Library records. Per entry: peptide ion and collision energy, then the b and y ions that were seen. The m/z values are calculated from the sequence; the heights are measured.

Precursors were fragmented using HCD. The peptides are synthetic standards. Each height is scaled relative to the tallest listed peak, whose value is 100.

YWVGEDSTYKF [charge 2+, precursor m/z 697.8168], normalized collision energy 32
(1231.563, 8) <y10>
(1045.484, 84) <y9>
(946.415, 71) <y8>
(889.394, 5) <y7>
(760.351, 10) <y6>
(645.324, 18) <y5>
(558.292, 4) <y4>
(457.245, 16) <y3>
(449.218, 3) <b3>
(350.150, 100) <b2>
(294.181, 40) <y2>
(166.086, 12) <y1>

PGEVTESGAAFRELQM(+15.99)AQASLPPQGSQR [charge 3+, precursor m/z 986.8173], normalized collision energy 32
(1288.630, 8) <y24^2>
(1256.610, 14) <b24^2>
(1239.644, 12) <y12>
(1238.106, 8) <y23^2>
(1173.585, 12) <y22^2>
(1168.607, 13) <y11>
(1130.069, 8) <y21^2>
(1040.548, 16) <y10>
(969.511, 32) <y9>
(959.952, 7) <b18^2>
(860.404, 9) <b16^2>
(769.395, 100) <y7>
(722.857, 6) <b14^2>
(700.315, 9) <b7>
(672.342, 14) <y6>
(613.283, 9) <b6>
(575.290, 4) <y5>
(385.201, 30) <y7^2>
(383.193, 29) <b4>
(303.178, 4) <y2>
(284.124, 66) <b3>
(175.119, 18) <y1>
(155.081, 28) <b2>

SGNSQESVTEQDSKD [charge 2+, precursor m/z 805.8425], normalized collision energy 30
(1352.581, 26) <y12>
(1137.491, 59) <y10>
(1008.448, 66) <y9>
(921.416, 19) <y8>
(822.348, 100) <y7>
(721.300, 29) <y6>
(592.257, 45) <y5>
(464.199, 46) <y4>
(349.172, 38) <y3>
(346.136, 32) <b4>
(262.140, 31) <y2>
(259.104, 26) <b3>
(145.061, 13) <b2>

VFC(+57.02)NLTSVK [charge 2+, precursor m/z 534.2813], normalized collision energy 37
(968.487, 32) <y8>
(821.419, 100) <y7>
(661.388, 47) <y6>
(547.345, 19) <y5>
(521.218, 1) <b4>
(484.747, 4) <y8^2>
(434.261, 42) <y4>
(411.213, 5) <y7^2>
(407.175, 4) <b3>
(333.213, 33) <y3>
(247.144, 19) <b2>
(246.181, 11) <y2>
(147.113, 26) <y1>

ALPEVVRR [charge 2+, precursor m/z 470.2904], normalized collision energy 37
(765.462, 2) <b7>
(755.452, 16) <y6>
(658.399, 5) <y5>
(529.357, 4) <y4>
(510.292, 1) <b5>
(434.772, 8) <y7^2>
(430.288, 3) <y3>
(411.224, 1) <b4>
(378.230, 100) <y6^2>
(331.220, 1) <y2>
(329.703, 2) <y5^2>
(282.181, 1) <b3>
(265.182, 9) <y4^2>
(185.128, 5) <b2>
(175.119, 25) <y1>

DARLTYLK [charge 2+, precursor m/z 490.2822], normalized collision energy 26
(833.452, 89) <b7>
(793.493, 1) <y6>
(720.367, 79) <b6>
(637.392, 4) <y5>
(557.304, 17) <b5>
(524.308, 4) <y4>
(456.257, 2) <b4>
(432.769, 100) <y7^2>
(423.260, 5) <y3>
(417.229, 1) <b7^2>
(397.250, 1) <y6^2>
(360.687, 3) <b6^2>
(343.172, 3) <b3>
(279.156, 1) <b5^2>
(260.197, 19) <y2>
(187.071, 2) <b2>
(147.113, 61) <y1>